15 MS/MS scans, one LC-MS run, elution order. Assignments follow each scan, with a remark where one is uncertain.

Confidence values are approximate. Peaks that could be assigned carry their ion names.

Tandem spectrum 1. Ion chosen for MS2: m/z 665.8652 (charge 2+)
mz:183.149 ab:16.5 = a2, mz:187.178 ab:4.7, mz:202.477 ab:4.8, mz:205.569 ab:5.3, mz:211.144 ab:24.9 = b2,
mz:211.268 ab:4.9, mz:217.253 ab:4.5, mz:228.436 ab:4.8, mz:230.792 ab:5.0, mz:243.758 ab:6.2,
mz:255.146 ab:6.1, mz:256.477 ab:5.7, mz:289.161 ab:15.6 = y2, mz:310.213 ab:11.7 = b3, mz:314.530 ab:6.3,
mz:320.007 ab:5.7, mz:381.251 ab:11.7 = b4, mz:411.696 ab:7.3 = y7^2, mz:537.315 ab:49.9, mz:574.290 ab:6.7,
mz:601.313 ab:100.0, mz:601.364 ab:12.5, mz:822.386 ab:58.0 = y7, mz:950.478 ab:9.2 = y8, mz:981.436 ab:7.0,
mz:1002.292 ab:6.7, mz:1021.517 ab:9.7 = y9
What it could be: {"PIVAKPHSPDNR": "good"}
PTMs: none | Intensity explained: 40% | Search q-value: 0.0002 | Species: Chlorobaculum tepidum

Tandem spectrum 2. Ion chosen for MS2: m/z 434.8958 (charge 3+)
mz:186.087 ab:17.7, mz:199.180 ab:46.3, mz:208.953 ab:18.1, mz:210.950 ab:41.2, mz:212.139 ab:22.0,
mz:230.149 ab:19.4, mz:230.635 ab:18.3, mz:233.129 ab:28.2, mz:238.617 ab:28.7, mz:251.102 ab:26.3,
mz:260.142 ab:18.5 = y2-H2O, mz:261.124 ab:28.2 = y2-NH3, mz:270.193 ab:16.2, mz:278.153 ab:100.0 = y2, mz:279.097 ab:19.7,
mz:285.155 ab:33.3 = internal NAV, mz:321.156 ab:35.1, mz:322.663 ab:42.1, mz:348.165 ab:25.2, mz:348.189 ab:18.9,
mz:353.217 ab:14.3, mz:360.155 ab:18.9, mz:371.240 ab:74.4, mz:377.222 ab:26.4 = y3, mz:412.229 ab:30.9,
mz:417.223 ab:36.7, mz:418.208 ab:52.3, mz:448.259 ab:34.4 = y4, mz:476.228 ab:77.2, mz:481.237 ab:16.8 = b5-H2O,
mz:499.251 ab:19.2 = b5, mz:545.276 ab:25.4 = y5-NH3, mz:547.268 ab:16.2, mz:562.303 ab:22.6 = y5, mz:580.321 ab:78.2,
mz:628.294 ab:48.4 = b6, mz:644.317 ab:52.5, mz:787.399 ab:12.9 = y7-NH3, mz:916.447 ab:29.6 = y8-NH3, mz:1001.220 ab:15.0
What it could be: {"SAT[-18.0106]KEEINAVMK": "tentative", "S[-18.0106]ATKEEINAVMK": "speculative", "SATKE[-18.0106]EINAVMK": "speculative"}
These differ only in where the modification sits.
Species: Chlorobaculum tepidum

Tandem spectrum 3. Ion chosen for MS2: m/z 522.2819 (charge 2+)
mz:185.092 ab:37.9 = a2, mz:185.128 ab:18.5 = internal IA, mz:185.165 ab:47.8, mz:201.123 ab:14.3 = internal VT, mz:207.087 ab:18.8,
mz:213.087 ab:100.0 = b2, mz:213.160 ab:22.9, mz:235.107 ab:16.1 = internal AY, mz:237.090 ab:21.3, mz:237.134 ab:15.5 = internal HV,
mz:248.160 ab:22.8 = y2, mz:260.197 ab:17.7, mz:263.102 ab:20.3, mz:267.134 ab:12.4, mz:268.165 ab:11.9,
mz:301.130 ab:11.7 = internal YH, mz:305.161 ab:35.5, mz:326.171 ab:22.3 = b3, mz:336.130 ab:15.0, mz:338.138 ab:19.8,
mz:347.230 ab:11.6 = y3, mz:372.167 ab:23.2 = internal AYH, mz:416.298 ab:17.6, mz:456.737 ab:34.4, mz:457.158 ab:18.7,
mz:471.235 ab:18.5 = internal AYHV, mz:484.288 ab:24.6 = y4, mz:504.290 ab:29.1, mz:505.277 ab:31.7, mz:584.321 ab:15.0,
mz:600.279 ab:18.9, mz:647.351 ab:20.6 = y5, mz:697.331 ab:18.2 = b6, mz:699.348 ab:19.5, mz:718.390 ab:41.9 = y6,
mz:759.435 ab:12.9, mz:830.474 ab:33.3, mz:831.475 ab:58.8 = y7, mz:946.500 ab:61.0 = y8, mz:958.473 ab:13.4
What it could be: {"PDIAYHVTK": "firm"}
PTMs: none | Intensity explained: 52% | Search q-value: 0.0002 | Species: Chlorobaculum tepidum

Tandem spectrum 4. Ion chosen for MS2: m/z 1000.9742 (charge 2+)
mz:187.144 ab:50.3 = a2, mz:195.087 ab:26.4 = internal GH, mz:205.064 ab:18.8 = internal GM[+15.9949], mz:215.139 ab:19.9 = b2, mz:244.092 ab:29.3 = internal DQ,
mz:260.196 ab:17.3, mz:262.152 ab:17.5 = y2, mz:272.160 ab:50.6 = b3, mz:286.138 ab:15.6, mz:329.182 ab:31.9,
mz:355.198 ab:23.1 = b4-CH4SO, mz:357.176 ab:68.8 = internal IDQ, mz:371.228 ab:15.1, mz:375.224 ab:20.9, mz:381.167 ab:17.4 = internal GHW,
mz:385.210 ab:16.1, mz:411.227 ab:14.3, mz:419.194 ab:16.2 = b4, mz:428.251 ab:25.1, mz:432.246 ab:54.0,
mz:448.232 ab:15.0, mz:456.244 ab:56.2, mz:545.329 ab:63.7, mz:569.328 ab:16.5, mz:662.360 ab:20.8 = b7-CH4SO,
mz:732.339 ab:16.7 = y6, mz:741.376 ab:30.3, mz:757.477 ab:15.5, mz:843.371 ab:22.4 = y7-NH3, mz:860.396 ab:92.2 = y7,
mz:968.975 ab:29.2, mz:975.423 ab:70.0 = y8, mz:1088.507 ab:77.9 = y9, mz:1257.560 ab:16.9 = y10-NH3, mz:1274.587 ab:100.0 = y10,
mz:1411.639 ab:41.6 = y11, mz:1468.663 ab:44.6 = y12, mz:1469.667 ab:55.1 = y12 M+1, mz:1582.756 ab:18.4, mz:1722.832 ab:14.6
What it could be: {"TIGM[+15.9949]IGHWIDQNNQNSR isolated at M+1": "firm"}
PTMs: oxidation on M4 | Intensity explained: 66% | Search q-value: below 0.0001 | Species: Chlorobaculum tepidum

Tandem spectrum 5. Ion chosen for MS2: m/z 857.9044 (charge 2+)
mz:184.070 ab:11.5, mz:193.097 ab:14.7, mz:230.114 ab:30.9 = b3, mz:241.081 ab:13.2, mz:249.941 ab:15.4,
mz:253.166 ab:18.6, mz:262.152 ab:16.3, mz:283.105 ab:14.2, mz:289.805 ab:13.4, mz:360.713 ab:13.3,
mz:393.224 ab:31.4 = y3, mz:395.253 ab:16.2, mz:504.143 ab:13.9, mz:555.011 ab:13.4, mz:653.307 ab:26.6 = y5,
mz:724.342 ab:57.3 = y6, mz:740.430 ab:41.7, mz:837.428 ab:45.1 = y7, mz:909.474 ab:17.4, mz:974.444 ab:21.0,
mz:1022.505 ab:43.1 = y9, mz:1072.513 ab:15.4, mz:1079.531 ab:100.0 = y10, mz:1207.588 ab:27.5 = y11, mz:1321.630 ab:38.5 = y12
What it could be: {"TAGYNQGNALAMEAFR isolated at M+1": "firm"}
PTMs: none | Intensity explained: 60% | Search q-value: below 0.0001 | Species: Chlorobaculum tepidum

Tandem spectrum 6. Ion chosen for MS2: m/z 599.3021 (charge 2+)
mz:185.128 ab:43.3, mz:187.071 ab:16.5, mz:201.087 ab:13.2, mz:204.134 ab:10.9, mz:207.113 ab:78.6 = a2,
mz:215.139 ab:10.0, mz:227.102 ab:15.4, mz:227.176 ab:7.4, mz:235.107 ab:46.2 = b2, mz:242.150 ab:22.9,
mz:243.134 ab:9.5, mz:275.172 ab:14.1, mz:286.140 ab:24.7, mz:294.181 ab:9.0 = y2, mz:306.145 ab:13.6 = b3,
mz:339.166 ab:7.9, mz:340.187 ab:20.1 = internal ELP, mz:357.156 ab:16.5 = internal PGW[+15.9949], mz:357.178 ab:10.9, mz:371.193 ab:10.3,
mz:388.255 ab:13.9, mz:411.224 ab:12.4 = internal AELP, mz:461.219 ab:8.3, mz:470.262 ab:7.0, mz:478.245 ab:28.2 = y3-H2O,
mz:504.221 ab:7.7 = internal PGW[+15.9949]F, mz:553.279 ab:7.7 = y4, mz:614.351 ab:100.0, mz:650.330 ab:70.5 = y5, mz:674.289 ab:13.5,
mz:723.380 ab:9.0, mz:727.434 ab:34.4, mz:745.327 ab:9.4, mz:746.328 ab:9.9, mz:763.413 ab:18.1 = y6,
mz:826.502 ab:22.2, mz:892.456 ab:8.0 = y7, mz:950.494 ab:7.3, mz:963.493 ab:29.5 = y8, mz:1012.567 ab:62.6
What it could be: {"AYAELPGW[+15.9949]FK": "fair"}

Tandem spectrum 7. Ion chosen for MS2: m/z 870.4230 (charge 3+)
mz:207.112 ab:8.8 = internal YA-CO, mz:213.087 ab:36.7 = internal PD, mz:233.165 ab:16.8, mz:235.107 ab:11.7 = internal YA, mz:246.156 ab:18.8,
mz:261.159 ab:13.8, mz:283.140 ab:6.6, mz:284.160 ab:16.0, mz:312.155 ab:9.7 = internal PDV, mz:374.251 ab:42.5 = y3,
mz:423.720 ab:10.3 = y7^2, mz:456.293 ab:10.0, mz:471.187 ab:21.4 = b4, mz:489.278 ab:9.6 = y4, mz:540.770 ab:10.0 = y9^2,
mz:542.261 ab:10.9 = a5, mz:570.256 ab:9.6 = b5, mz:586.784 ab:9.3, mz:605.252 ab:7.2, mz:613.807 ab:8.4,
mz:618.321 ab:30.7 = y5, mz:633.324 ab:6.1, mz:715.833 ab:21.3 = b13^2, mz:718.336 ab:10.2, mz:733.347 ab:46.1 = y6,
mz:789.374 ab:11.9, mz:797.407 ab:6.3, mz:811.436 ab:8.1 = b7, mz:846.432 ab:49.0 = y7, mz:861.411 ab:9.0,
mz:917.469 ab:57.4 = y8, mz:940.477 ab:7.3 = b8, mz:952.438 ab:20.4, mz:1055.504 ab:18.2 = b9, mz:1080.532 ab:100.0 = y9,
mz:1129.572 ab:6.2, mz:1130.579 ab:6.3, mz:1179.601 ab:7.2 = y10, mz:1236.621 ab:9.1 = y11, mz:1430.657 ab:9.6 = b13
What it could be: {"[-18.0106]-EFPDVKLEDFGNGVYALDEDARK": "fair"}

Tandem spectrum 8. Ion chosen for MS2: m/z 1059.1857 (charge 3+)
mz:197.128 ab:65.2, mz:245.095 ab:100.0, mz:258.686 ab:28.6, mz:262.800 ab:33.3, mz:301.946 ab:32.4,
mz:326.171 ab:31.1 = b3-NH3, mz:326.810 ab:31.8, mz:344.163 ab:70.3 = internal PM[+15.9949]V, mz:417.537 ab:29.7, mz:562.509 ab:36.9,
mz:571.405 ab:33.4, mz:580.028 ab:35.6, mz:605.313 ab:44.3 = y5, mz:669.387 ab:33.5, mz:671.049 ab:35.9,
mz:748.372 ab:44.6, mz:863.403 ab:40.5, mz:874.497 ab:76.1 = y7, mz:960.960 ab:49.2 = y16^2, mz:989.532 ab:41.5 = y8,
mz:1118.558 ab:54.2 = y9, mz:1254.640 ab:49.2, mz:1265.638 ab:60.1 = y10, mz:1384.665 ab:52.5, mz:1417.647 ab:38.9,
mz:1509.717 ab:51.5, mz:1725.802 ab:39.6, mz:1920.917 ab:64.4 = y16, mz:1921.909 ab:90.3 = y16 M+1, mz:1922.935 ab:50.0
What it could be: {"DVKPM[+15.9949]VFSGLYPVESNEFEDLRESLEK isolated at M+2": "tentative"}

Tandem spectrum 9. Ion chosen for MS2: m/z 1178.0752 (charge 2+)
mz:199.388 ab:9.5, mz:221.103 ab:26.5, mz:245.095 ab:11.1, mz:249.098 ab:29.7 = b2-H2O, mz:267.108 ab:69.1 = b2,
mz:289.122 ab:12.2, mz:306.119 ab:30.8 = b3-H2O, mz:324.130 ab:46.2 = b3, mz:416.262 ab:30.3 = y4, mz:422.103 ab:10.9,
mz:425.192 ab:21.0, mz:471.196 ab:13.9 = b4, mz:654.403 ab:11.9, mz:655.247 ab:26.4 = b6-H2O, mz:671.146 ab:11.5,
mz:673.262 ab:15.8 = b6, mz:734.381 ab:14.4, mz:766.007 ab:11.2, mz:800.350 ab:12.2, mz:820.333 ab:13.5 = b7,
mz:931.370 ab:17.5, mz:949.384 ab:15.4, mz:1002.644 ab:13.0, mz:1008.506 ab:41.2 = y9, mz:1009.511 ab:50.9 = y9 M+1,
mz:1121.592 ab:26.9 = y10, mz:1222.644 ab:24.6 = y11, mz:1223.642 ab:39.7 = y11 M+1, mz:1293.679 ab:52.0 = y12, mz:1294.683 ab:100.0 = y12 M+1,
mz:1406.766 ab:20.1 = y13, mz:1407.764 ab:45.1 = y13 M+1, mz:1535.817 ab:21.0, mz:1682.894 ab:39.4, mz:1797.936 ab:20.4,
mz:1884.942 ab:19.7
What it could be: {"EHGFSDFQIATIFQTSEAAVR isolated at M+1": "fair", "EHGFSDFQ[+0.9840]IATIFQTSEAAVR": "speculative"}
A deamidated peptide is hard to tell from a heavier isotope of the unmodified one.
Species: Chlorobaculum tepidum

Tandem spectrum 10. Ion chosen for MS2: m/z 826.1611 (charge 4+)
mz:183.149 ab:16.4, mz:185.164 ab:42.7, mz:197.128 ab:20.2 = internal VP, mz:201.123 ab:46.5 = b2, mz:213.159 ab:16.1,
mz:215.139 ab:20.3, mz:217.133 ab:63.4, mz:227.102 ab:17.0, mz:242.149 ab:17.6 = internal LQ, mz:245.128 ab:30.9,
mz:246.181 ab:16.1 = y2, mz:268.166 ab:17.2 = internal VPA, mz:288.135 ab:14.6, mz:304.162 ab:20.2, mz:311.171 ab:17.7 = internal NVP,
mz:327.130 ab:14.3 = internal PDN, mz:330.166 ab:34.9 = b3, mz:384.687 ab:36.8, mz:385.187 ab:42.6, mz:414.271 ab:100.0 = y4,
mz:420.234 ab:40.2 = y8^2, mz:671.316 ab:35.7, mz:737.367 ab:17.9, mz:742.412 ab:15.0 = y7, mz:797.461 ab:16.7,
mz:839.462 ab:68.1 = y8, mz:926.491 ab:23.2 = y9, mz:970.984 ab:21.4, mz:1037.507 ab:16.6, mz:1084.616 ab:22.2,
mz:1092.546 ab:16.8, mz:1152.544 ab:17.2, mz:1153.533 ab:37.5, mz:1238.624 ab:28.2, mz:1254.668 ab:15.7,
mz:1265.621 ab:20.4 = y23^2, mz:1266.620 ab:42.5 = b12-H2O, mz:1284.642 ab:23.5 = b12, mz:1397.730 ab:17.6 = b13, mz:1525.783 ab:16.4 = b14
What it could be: {"SLELAEGADRELLQSIFDNN[+0.9840]GTSPDNVPAVK isolated at M+1": "fair", "SLELAEGADRELLQSIFDN[+0.9840]NGTSPDNVPAVK isolated at M+1": "speculative"}
Species: Chlorobaculum tepidum

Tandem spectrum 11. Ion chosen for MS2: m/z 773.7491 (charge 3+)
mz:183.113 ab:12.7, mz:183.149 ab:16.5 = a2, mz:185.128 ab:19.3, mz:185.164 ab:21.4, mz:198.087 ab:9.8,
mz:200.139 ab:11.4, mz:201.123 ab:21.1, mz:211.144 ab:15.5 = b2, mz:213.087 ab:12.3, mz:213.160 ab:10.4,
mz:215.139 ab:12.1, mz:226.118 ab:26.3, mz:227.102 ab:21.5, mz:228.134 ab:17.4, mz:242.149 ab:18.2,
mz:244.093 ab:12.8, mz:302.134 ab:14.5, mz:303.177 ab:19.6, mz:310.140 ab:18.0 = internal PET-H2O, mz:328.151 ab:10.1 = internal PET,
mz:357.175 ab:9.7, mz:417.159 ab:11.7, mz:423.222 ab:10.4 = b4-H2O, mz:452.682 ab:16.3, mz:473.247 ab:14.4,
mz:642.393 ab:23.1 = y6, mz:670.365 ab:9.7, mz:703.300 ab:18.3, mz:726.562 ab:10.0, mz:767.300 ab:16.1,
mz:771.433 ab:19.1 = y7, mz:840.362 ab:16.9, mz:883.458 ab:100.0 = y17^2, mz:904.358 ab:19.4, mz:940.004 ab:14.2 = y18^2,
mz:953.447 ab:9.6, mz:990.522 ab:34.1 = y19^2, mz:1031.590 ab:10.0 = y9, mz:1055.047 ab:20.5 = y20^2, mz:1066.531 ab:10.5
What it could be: {"LPETLPEGVSTAAFLEGTLPVR with a sodium ion in place of a proton (+21.982 Da); the site is not settled": "tentative"}

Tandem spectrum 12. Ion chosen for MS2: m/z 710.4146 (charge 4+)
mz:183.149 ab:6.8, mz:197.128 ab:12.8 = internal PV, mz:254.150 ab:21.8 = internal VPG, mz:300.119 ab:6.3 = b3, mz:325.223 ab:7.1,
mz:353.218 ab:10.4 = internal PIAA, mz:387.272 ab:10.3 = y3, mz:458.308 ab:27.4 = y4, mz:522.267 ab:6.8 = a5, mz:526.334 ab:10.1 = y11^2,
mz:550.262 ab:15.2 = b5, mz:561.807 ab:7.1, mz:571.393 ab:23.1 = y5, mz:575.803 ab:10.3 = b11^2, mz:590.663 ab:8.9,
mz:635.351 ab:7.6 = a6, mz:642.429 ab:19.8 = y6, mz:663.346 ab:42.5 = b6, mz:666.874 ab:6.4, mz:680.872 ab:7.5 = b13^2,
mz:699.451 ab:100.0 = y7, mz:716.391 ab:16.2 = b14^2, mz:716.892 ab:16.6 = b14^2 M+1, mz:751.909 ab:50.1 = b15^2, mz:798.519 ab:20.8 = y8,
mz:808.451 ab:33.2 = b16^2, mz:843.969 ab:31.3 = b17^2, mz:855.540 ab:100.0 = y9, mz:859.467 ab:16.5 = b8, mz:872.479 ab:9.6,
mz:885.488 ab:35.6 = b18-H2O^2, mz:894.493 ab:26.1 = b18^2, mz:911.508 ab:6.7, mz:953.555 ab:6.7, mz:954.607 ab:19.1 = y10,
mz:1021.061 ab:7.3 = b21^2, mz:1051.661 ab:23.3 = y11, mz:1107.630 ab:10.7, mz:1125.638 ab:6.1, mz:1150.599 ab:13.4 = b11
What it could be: {"PSDLHLPVPGHPIAAIATPVGVGALAIVR": "firm"}
PTMs: none | Intensity explained: 91% | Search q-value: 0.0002 | Species: Chlorobaculum tepidum

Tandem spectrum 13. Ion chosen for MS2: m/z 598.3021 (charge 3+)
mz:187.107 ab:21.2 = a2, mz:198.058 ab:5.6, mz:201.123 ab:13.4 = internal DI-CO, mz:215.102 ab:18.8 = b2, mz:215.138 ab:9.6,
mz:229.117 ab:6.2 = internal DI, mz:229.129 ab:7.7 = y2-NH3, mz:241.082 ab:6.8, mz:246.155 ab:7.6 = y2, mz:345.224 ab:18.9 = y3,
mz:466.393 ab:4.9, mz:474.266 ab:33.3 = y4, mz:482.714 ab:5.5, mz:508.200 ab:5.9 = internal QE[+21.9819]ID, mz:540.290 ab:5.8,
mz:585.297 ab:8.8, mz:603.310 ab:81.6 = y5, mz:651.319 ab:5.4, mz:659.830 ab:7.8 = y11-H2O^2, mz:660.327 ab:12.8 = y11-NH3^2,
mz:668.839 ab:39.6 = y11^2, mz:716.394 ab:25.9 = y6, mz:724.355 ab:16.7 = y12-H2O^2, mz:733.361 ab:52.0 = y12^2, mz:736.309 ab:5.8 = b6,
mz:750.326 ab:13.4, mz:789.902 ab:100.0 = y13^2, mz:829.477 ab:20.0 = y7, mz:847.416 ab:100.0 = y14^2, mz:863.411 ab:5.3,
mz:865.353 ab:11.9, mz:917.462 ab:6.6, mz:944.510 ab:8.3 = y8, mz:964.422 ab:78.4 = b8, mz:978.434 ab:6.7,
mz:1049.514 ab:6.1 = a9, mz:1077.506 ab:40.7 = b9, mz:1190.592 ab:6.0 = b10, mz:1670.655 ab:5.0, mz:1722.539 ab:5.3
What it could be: {"VDIEQEIDLIEEVAR with a sodium ion in place of a proton (+21.982 Da); the site is not settled": "good"}
Species: Chlorobaculum tepidum

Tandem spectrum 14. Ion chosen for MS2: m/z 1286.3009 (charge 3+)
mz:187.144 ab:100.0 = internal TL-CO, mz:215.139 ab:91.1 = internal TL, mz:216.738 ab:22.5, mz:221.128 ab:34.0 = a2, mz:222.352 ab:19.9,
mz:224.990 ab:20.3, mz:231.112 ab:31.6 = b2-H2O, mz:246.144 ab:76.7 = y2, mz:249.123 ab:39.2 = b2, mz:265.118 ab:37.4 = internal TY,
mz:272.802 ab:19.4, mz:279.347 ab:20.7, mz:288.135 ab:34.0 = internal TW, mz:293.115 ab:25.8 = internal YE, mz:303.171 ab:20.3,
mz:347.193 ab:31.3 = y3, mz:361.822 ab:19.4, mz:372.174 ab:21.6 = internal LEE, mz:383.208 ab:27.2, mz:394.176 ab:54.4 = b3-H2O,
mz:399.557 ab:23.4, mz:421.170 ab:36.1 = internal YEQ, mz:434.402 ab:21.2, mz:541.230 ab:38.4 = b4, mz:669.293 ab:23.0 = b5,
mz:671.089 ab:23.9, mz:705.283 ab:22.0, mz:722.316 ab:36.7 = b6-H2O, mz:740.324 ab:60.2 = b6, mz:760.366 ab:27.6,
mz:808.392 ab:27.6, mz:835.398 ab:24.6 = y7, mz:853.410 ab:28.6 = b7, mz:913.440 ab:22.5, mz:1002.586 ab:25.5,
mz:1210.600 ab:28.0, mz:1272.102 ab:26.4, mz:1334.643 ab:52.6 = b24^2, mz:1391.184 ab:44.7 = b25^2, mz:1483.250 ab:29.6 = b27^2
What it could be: {"FTYEQALSAQIDKAQ[+0.9840]EKGEGTLEELLAGNSTWTIN": "tentative", "FTYEQALSAQ[+0.9840]IDKAQEKGEGTLEELLAGNSTWTIN": "speculative"}
These differ only in where the modification sits.

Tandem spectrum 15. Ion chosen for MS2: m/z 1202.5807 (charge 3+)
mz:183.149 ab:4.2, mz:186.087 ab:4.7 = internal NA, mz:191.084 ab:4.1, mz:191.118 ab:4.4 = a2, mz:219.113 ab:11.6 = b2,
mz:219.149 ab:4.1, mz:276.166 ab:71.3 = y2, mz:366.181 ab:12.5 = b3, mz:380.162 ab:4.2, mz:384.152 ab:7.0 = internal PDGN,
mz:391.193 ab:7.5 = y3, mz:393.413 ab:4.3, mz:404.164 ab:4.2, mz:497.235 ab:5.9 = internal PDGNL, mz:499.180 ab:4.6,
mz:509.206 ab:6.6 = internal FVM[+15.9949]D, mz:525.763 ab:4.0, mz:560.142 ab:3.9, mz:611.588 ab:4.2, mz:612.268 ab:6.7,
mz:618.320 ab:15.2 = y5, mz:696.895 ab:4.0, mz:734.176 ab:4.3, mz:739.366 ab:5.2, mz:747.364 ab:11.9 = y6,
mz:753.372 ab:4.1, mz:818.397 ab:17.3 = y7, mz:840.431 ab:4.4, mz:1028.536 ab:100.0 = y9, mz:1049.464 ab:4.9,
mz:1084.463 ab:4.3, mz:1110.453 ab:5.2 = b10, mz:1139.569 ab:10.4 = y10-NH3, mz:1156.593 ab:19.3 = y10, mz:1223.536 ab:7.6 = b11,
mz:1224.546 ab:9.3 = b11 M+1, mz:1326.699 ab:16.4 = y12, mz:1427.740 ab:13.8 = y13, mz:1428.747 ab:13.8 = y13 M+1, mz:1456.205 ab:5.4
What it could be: {"AFFVM[+15.9949]DPDGNLIEFYSMNATGLQPLAENIDTR": "good"}
PTMs: oxidation on M5 | Intensity explained: 81% | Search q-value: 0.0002 | Species: Chlorobaculum tepidum

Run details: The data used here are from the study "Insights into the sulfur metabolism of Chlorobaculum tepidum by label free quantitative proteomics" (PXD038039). The biological material was derived from Chlorobaculum tepidum TLS. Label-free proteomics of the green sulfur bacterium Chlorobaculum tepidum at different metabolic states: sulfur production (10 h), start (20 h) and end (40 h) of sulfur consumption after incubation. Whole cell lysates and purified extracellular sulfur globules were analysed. The proteins underwent trypsin digestion. Tandem mass spectra were obtained by HCD.